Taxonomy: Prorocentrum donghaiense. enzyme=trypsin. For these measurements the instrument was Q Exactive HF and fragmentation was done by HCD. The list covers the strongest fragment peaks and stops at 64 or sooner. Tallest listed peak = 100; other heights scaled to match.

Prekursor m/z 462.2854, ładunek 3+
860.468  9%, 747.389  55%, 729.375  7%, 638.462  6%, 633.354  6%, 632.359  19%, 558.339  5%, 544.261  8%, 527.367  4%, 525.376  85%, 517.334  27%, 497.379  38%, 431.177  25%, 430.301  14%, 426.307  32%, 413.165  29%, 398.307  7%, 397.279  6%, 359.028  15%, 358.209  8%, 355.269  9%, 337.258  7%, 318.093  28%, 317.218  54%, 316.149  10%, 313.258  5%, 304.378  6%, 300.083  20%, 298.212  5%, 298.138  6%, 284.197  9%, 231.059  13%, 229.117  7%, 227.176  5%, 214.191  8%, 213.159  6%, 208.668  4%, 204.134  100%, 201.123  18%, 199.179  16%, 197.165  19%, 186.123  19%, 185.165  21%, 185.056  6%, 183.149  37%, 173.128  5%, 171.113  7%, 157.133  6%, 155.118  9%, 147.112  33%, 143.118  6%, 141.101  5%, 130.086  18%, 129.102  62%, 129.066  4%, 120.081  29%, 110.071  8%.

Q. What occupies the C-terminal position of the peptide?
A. Residue: lysine (K).

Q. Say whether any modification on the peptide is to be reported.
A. Yes, the following: deamidation on N8.

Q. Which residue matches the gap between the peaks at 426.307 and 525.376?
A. Measured gap 99.069 versus residue mass 99.068: a match to valine (V).

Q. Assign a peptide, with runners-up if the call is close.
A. KILAVLDN[+0.9840]SLIGK (0.99)

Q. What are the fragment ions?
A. y2 (204.134); b5 (525.376); y1-H2O (129.102); y7 (747.389); y3 (317.218); a5 (497.379); y1 (147.112); b4 (426.307); int. DN[+0.9840]S (318.093); y5 (517.334); int. LDN[+0.9840]S (431.177); int. VL-CO (185.165); int. DN[+0.9840]S-H2O (300.083); y2-H2O (186.123); y6 (632.359); y1-NH3 (130.086); int. SL (201.123); int. IL-CO (199.179); y4 (430.301); int. DN[+0.9840] (231.059); int. N[+0.9840]SL (316.149); b3 (355.269); y8 (860.468); int. LAV (284.197); a2 (214.191); int. AV (171.113); y7-H2O (729.375); b3-H2O (337.258); int. LD (229.117); int. ILAV (397.279); int. N[+0.9840]SL-H2O (298.138); int. VL (213.159); int. AV-CO (143.118); b6 (638.462); int. ILA (298.212); int. SL-CO (173.128); int. IL (227.176)

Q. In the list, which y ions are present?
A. y1, y2, y3, y4, y5, y6, y7 and y8.

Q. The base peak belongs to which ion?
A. The ion y2 gives the peak at m/z 204.134; it corresponds to the last 2 residues (GK), charge 1+.

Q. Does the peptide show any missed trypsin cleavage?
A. Missed cleavages: 1; C-terminal to K1.